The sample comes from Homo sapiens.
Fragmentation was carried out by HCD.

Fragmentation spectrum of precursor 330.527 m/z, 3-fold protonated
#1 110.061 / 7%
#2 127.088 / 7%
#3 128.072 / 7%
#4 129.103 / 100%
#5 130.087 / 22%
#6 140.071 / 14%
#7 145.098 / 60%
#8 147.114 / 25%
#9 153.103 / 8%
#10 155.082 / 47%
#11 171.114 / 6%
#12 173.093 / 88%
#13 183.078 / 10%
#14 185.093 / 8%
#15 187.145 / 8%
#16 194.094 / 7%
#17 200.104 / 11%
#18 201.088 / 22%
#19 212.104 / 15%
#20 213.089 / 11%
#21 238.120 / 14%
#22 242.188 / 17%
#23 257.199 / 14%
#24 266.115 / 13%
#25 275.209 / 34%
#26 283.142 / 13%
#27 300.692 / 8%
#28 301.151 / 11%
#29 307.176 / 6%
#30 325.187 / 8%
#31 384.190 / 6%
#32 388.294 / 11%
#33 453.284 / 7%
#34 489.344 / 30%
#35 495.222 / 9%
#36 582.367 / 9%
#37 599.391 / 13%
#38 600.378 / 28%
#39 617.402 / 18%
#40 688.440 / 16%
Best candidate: AETAQTIKK - 99%
Chemical formula: C42H76N12O15; Share of listed intensity explained: 64%; Bond coverage: 7 of 8; Protein: Synapse-associated protein 1 (SYAP1, Q96A49); Location: 77-85; Observed mass: 988.559 Da
Interpreted peaks: 147.114 y(1), 275.209 y(2), 388.294 y(3), 489.344 y(4), 617.402 y(5), 688.440 y(6), 201.088 b(2), 129.103 y(1)-H2O, 130.087 y(1)-NH3, 257.199 y(2)-H2O, 599.391 y(5)-H2O, 600.378 y(5)-NH3, 300.692 y(5)-NH3^2, 183.078 b(2)-H2O, 173.093 a(2), 200.104 int(AQ), 242.188 int(IK), 283.142 int(TAQ-H2O), 301.151 int(TAQ)